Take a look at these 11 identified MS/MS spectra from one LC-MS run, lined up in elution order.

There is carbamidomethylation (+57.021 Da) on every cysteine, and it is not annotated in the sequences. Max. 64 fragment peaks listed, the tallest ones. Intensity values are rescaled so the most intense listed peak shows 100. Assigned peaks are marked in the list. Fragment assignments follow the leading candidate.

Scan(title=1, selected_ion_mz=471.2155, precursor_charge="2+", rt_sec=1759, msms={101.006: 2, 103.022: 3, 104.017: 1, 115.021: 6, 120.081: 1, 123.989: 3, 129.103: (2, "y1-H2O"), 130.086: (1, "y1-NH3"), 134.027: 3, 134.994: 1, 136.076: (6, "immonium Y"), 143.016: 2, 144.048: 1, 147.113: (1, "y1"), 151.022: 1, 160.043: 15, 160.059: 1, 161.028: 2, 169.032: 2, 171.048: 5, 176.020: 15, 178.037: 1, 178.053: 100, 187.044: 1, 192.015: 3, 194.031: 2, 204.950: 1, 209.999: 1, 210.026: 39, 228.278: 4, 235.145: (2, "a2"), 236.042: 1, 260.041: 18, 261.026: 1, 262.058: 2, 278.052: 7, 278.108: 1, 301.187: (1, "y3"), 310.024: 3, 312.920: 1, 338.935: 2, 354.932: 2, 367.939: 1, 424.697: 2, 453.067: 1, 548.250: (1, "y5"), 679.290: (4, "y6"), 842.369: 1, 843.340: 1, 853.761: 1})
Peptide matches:
1) VYMSCGPK - good, 90%
Modifications: only the fixed ones

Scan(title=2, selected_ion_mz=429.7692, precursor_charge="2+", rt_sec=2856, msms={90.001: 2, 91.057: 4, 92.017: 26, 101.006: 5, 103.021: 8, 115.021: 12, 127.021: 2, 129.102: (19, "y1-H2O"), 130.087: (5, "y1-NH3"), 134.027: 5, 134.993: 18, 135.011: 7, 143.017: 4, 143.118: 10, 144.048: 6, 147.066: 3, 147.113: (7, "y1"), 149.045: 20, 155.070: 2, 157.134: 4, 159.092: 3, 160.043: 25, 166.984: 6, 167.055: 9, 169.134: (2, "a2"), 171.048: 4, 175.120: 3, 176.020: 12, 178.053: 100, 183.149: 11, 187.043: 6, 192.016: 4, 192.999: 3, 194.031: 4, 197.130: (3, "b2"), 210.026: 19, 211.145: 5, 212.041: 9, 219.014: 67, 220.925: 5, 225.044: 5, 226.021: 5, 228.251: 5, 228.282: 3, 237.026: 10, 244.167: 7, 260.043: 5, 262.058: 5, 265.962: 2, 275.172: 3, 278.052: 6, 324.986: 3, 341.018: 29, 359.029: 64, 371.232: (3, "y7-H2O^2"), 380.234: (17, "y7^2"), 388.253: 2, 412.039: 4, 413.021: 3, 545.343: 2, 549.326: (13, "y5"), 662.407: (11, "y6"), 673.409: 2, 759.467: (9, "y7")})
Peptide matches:
1) VPLTSTLK - good, 90%
Modifications: none

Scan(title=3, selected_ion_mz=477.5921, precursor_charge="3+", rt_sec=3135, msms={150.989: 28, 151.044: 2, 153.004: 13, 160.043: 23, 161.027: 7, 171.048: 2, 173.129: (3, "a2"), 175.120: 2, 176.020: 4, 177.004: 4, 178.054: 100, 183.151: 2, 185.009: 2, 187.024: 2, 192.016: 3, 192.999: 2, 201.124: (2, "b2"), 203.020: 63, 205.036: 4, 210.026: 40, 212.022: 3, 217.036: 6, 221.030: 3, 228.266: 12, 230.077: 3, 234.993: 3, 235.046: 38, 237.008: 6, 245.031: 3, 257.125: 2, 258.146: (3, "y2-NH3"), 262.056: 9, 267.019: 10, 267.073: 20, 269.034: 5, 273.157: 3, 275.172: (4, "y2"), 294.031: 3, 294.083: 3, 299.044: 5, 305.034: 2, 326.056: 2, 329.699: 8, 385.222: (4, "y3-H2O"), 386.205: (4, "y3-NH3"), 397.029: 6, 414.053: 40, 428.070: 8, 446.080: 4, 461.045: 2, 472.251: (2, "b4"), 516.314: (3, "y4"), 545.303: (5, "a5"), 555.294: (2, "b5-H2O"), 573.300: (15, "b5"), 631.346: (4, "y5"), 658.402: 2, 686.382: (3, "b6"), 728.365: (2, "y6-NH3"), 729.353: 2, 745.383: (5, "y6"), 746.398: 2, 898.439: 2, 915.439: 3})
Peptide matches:
1) SLRDTINDIQQK - good, 90%
Modifications: none

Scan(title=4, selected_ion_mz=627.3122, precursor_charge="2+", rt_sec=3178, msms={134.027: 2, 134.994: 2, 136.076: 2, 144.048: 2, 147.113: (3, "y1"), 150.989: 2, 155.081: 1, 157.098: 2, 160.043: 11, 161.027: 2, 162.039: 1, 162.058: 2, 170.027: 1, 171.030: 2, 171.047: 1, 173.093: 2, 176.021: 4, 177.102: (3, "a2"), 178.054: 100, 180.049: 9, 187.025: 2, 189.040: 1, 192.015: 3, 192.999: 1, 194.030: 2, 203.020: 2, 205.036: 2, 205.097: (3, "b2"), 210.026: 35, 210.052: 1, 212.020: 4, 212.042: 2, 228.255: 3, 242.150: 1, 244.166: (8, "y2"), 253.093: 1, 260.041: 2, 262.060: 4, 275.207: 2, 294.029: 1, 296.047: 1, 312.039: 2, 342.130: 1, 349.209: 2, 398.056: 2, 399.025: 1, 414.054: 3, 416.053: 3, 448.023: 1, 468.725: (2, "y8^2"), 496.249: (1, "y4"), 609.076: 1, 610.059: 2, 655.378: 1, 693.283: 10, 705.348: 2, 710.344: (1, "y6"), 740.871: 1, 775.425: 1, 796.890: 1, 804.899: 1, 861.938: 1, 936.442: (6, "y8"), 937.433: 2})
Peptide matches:
1) GFIPEDVHDPK - good, 90%
Modifications: none

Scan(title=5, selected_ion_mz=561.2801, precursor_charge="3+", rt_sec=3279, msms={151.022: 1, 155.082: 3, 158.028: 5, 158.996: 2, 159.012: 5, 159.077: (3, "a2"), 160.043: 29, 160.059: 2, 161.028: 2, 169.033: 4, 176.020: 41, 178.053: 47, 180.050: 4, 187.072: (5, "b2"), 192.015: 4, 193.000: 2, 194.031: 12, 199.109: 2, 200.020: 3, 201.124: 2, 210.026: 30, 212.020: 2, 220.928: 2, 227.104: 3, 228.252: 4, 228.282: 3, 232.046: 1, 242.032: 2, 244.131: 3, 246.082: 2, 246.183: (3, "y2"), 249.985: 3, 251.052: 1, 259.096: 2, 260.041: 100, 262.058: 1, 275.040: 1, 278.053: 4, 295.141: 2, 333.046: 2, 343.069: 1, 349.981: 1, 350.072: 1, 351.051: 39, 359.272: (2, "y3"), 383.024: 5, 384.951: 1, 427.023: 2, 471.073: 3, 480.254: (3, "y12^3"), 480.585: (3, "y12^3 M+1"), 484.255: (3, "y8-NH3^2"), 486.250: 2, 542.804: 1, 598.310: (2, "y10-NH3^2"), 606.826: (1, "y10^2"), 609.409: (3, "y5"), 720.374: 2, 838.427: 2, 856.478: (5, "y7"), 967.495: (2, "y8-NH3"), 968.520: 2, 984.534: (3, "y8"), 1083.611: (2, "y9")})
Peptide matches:
1) ADGPEEVQCSHLLVK - good, 90%
Modifications: only the fixed ones

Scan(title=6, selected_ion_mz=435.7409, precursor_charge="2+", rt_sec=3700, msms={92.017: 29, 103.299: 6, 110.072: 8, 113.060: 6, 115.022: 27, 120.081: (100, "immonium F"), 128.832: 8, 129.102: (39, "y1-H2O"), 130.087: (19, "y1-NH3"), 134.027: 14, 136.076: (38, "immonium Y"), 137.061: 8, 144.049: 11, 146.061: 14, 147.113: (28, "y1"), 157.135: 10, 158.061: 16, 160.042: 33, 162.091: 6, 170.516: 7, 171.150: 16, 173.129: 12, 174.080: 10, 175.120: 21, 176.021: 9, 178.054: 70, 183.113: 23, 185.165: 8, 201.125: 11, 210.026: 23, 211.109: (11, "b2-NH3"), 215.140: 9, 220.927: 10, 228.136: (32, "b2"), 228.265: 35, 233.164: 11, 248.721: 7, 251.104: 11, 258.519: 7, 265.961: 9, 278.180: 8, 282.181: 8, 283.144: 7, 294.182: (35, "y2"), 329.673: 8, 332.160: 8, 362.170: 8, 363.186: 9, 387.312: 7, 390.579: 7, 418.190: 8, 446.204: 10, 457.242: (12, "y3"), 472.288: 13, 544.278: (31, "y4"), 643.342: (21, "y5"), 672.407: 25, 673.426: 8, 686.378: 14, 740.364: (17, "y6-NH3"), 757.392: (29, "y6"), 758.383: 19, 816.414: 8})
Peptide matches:
1) LNVSYFK - firm, 99%
Modifications: none

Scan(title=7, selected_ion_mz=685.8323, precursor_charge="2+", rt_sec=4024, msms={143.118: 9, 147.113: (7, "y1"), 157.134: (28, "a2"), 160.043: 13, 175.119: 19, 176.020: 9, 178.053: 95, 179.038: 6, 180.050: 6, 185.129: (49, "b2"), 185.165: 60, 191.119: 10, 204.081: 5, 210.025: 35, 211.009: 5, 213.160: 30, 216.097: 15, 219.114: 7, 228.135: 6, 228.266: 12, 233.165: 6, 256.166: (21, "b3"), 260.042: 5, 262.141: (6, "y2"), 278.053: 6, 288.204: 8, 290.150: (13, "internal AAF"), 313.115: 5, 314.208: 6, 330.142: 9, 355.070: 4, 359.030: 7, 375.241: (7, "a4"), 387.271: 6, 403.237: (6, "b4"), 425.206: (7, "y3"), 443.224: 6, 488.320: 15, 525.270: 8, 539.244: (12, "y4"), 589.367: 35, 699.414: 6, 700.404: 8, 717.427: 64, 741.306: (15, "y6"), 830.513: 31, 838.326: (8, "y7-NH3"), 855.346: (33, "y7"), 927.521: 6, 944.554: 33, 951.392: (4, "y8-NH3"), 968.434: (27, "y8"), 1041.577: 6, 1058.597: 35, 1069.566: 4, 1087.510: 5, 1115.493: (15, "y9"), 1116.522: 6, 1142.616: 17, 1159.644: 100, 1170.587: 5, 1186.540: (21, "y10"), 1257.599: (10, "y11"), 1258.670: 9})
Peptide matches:
1) IAAFLNSDNYDK - firm, 99%
Modifications: none

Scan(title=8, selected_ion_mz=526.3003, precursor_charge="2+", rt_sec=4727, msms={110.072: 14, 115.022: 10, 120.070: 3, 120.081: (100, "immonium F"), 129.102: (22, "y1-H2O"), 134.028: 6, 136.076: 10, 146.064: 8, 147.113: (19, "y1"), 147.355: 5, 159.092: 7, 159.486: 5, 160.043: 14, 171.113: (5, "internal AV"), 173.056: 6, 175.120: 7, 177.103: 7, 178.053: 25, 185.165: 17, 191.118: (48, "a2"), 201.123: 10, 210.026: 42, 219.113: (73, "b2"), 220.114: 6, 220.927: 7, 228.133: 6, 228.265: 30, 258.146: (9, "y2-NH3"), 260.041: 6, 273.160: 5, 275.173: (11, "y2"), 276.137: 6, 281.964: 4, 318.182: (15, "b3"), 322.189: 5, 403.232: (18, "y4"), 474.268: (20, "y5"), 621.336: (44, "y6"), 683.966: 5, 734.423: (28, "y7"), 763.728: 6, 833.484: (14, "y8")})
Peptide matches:
1) FAVIFAGAQK - firm, 99%
Modifications: none

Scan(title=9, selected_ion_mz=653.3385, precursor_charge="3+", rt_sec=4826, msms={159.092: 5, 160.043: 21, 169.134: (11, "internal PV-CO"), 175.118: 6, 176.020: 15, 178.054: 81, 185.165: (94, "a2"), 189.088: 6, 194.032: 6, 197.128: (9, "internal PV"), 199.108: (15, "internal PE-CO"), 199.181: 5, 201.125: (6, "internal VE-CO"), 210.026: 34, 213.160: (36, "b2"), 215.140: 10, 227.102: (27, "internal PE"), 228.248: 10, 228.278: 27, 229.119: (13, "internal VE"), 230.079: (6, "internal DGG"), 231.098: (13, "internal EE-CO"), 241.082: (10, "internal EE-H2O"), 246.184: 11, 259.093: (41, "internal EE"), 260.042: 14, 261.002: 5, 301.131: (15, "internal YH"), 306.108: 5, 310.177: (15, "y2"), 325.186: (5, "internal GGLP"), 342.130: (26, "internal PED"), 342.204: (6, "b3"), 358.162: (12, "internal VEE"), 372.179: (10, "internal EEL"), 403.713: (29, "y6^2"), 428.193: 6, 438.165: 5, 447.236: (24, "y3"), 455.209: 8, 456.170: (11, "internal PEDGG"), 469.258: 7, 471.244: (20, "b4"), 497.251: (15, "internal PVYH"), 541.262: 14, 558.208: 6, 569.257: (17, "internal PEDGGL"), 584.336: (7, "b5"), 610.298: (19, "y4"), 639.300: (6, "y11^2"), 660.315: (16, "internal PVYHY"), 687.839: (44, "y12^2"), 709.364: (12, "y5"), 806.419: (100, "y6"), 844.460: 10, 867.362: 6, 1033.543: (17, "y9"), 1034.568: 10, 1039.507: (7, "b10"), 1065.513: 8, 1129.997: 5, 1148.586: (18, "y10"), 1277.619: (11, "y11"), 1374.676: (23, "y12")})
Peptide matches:
1) LVEELPEDGGLPVYHYK - firm, 99%
Modifications: none

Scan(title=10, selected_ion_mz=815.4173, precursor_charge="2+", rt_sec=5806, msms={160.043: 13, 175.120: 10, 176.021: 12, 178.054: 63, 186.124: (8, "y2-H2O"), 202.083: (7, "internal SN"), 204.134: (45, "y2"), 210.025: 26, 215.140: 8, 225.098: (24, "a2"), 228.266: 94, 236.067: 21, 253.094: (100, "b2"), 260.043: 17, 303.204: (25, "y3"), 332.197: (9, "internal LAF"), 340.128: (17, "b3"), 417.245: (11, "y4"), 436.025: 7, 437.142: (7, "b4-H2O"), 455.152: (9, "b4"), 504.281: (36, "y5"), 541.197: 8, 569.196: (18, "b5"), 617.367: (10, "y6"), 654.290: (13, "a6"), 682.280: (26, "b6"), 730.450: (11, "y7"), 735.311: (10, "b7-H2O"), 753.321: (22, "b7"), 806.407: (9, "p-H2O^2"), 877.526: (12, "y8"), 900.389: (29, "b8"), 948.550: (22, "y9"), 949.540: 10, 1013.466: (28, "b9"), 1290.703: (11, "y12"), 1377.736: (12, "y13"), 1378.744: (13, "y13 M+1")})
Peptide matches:
1) DHSDNLAFLLSNVGK - firm, 99%
Modifications: none

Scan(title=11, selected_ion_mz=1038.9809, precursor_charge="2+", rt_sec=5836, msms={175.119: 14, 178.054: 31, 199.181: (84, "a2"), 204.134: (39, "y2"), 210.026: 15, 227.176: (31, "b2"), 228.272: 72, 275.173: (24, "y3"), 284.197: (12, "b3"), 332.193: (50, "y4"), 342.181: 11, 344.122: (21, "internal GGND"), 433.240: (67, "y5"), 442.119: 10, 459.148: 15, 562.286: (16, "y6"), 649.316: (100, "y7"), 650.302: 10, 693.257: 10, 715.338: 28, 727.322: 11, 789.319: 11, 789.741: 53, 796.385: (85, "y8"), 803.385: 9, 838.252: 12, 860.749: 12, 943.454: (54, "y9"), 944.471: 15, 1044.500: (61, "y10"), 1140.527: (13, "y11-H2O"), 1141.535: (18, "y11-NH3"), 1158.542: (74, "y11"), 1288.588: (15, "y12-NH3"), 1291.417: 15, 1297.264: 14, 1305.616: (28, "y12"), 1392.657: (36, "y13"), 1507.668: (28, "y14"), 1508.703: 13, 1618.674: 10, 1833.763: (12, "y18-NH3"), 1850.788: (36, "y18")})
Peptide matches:
1) ILGGNDDSFNTFFSETGAGK - firm, 99%
Modifications: none

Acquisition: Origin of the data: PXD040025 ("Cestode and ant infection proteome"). Material from Temnothorax nylanderi was analysed. The sample was digested using trypsin. Acquisition: HCD on Q Exactive HF.